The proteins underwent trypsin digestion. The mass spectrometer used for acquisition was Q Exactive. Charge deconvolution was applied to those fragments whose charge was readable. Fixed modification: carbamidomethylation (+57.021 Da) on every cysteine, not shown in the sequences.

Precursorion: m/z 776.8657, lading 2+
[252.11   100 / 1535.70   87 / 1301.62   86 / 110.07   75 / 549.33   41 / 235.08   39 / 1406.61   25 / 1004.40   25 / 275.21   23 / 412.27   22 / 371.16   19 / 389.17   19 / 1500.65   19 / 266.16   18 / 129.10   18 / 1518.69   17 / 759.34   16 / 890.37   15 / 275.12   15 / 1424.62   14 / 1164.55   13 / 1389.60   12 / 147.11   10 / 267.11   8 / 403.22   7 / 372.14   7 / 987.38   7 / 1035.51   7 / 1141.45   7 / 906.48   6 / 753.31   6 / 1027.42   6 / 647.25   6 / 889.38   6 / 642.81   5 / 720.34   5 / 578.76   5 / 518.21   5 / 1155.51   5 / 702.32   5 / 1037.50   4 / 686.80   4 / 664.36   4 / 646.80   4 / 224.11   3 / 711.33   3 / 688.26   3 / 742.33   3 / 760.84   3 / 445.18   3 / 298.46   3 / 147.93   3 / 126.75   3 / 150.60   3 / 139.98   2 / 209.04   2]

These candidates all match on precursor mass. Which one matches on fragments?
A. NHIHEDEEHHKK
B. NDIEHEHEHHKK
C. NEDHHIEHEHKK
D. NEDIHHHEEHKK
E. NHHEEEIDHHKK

NHHEEEIDHHKK (E). Matched fragment ions of the b and y series: 9 for A, 7 for B, 5 for C, 5 for D and 17 for E.

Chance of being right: 99%
Annotated peaks:
- Imm-H, 110.07
- y1-H2O, 129.10
- y1, 147.11
- a2, 224.11
- b2-NH3, 235.08
- b2, 252.11
- HK internal, 266.16
- HE internal, 267.11
- HH internal, 275.12
- y2, 275.21
- b3-H2O, 371.16
- b3-NH3, 372.14
- b3, 389.17
- HHK internal, 403.22
- y3, 412.27
- b4, 518.21
- y4, 549.33
- y10-NH3 2+, 642.81
- b5, 647.25
- y5, 664.36
- y11-NH3 2+, 711.33
- b7, 889.38
- y7, 906.48
- b8-NH3, 987.38
- b8, 1004.40
- y8, 1035.51
- b9, 1141.45
- y9, 1164.55
- y10, 1301.62
- b11-NH3, 1389.60
- b11, 1406.61